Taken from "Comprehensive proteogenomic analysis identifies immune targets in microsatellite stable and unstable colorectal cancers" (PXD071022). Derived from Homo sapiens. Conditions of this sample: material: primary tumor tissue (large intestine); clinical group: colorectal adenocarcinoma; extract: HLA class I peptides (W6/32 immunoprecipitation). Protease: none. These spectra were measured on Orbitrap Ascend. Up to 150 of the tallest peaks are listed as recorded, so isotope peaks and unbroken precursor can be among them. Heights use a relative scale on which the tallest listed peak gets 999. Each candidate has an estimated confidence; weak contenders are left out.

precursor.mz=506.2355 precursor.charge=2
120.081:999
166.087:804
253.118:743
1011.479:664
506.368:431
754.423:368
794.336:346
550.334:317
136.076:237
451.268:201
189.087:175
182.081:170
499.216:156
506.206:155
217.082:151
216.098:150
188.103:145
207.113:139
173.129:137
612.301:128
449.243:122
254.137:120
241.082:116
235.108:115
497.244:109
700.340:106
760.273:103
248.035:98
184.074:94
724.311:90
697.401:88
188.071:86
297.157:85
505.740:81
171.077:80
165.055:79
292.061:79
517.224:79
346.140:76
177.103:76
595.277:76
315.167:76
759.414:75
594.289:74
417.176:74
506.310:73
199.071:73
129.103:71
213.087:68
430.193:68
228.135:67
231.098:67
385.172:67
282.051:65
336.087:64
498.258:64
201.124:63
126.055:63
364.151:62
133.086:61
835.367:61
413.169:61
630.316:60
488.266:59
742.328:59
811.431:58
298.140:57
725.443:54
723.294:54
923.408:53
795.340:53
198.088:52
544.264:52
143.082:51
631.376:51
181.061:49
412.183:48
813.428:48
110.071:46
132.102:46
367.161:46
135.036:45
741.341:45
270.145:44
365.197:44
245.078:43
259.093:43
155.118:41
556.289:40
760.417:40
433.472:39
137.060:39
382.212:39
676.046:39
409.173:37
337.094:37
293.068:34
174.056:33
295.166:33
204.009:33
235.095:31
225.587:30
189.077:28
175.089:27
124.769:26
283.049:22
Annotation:
ion	m/z
y1	166.09
y2	253.12
b2	216.10
b3	315.17
b4	430.19
b5	517.22
b6	630.32
y2-18	235.11
y3-18	364.15
b2-18	198.09
b2-17	199.07
b3-18	297.16
b3-17	298.14
b4-18	412.18
b4-17	413.17
b5-18	499.22
b6-18	612.30
b7-18	741.34
b7-17	742.33
a2	188.10
immonium F	120.08
Candidate: NTVDSIESF (0.99)
Modifications: none
Chemical formula: C43H66N10O18
Precursor mass error: +0.8 ppm
Intensity explained: 34%
Backbone bonds with an ion: 7 of 8
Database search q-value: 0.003
Source protein: WD40 repeat-containing protein SMU1 (SMU1, Q2TAY7)
Measured neutral mass: 1010.456 Da